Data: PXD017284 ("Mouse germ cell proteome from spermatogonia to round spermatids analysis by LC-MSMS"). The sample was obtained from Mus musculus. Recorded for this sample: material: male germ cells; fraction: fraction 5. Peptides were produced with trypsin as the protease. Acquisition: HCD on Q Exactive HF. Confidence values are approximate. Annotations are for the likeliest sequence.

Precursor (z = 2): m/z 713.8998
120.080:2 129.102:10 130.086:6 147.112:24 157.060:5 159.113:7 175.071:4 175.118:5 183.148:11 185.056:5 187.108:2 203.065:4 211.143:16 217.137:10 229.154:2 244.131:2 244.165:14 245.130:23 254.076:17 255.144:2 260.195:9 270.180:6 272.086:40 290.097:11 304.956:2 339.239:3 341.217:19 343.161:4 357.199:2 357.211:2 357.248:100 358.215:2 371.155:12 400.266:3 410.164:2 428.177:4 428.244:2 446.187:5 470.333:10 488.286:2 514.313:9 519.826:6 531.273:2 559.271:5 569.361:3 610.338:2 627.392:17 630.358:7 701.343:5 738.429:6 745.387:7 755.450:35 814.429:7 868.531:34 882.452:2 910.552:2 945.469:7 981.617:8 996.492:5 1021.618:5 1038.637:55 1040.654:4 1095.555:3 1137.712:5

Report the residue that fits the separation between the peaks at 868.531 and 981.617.
The distance between the peaks is 113.086, which fits the residue mass of leucine or isoleucine (L/I), 113.084.

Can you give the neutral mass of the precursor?
Subtract 1.00728 from the m/z and multiply the result by 2: 1425.785 Da.

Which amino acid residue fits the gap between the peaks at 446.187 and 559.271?
The observed gap, 113.084, agrees with the residue mass of leucine or isoleucine (L/I), 113.084.

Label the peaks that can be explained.
129.102: y(1)-H2O+ | 130.086: y(1)-NH3+ | 147.112: y(1)+ | 159.113: internal SV-CO | 175.071: a(2)+ | 185.056: b(2)-H2O+ | 187.108: internal SV | 203.065: b(2)+ | 244.131: internal SVG | 244.165: y(2)+ | 270.180: internal VGL | 272.086: b(3)-H2O+ | 290.097: b(3)+ | 357.211: internal SVGL | 371.155: b(4)-H2O+ | 400.266: y(3)+ | 428.177: b(5)-H2O+ | 446.187: b(5)+ | 514.313: y(4)+ | 519.826: y(9)++ | 531.273: a(6)+ | 559.271: b(6)+ | 569.361: y(10)++ | 627.392: y(5)+ | 738.429: y(6)-NH3+ | 755.450: y(6)+ | 868.531: y(7)+ | 981.617: y(8)+ | 1021.618: y(9)-NH3+ | 1038.637: y(9)+ | 1137.712: y(10)+

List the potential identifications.
1. N(deam)SSVGLIQLNRPK (99%)

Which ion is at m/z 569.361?
Peak m/z 569.361 -> y(10)++: the last 10 residues (VGLIQLNRPK), charge 2+.

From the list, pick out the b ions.
b2, b3, b5 and b6.